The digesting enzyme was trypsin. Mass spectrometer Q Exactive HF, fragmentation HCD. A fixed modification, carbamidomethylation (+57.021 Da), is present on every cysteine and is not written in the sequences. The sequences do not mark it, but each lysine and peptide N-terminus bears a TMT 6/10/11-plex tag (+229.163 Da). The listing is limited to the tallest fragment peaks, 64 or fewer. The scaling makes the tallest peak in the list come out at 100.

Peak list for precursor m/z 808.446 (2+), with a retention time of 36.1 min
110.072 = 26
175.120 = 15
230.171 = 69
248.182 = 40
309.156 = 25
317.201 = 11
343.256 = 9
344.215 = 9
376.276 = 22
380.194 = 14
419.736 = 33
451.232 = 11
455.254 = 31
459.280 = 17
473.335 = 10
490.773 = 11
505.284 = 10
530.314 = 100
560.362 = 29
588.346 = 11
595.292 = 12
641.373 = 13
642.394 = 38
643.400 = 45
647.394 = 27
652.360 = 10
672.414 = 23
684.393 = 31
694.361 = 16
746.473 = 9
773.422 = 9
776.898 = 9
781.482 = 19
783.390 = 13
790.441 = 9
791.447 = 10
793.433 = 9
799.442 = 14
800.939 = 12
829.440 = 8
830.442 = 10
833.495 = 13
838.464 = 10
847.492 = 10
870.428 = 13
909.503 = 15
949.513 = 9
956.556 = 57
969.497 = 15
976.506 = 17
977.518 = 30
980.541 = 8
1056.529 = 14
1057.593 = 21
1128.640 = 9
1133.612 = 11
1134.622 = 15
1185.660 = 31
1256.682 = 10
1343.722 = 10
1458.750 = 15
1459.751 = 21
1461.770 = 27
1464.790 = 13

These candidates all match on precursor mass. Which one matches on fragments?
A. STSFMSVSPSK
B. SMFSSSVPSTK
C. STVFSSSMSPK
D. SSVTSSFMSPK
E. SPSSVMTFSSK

STSFMSVSPSK, option A. Matched b and y ions stand at 12 for A, 3 for B, 6 for C, 7 for D and 2 for E.

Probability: 99%
Peak labels:
- y1, 376.28
- y3, 560.36
- y4, 647.39
- y5, 746.47
- y6, 833.50
- b1, 317.20
- b3, 505.28
- b4, 652.36
- b5, 783.39
- b6, 870.43
- b7, 969.50
- b8, 1056.53
- precursor-H2O++, 799.44
- cleaved tag, 230.17